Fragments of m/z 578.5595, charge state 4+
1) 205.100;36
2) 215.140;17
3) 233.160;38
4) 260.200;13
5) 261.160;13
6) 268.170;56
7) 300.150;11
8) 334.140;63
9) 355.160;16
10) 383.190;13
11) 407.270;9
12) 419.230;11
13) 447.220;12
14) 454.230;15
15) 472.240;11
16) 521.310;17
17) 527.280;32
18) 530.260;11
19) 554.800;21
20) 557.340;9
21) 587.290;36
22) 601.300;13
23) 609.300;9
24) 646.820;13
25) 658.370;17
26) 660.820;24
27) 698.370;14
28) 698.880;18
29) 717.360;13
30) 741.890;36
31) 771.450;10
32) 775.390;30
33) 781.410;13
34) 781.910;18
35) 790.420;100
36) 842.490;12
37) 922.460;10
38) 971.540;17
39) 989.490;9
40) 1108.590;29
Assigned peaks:
mz,ion
260.200,y2+
407.270,y3+
521.310,y4+
261.160,y4++
658.370,y5+
771.450,y6+
842.490,y7+
971.540,y8+
1108.590,y9+
554.800,y9++
698.370,y12++
741.890,y13++
790.420,y14++
527.280,y14+++
781.410,y14-H2O++
781.910,y14-NH3++
268.170,b3-H2O+
601.300,b6-H2O+
215.140,TL internal
334.140,FGE internal
419.230,TLFG internal
472.240,PSSTV internal
609.300,PSSTVH internal
Best match: ATLFGEIPSSTVHEALHNFLK [almost certain]
Mods: none | Molecular formula: C106H163N27O31 | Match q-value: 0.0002 | Neutral mass: 2310.209 Da | Termini: one end was not made by the enzyme | Residues the ladder does not order: A1-I7, S10-V12, L20-K21

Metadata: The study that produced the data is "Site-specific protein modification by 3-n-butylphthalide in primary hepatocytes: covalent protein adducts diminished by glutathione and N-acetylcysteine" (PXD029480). The sample derives from Rattus norvegicus. The digesting enzyme was trypsin. For these measurements the instrument was Q Exactive HF-X.